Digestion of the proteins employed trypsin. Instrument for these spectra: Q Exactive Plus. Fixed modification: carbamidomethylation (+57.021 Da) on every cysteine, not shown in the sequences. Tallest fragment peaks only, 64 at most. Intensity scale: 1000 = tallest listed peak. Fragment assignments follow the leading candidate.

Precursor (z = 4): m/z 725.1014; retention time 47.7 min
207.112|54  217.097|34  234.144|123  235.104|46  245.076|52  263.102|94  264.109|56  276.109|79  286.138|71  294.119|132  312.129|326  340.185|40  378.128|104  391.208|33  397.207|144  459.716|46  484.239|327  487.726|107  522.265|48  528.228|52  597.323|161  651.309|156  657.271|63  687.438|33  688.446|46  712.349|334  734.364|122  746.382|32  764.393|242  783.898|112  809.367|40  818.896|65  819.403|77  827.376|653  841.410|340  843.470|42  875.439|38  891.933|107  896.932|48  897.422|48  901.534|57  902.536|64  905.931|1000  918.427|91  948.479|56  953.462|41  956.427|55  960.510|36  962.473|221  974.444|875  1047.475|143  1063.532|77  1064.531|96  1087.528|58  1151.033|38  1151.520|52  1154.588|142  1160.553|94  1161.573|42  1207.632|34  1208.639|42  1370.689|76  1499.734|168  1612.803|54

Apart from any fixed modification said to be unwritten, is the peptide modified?
Negative.

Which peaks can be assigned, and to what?
234.144 = y2; 397.207 = y3; 484.239 = y4; 597.323 = y5; 712.349 = y6; 827.376 = y7; 974.444 = y8; 487.726 = y8++; 1087.528 = y9; 312.129 = b3; 522.265 = b5; 651.309 = b6; 764.393 = b7; 960.510 = b9; 1154.588 = b11; 734.364 = b14++; 783.898 = b15++; 841.410 = b16++; 905.931 = b17++; 962.473 = b18++; 1151.033 = b21++; 809.367 = y7-H2O; 956.427 = y8-H2O; 294.119 = b3-H2O; 746.382 = b7-H2O; 896.932 = b17-H2O++; 953.462 = b18-H2O++; 245.076 = internal DE; 263.102 = internal FD; 340.185 = internal PIE; 378.128 = internal FDD; 391.208 = internal PVGH; 528.228 = internal PSEVD; 657.271 = internal PSEVDE

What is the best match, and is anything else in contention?
SSHPIEIPVGHPSEVDEIFDDISYSK
Estimated probability: 0.99

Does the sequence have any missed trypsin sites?
There are none.

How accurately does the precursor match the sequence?
Error -0.1 ppm vs. calculated m/z 725.1014.

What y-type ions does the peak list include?
y2, y3, y4, y5, y6, y7, y8 and y9.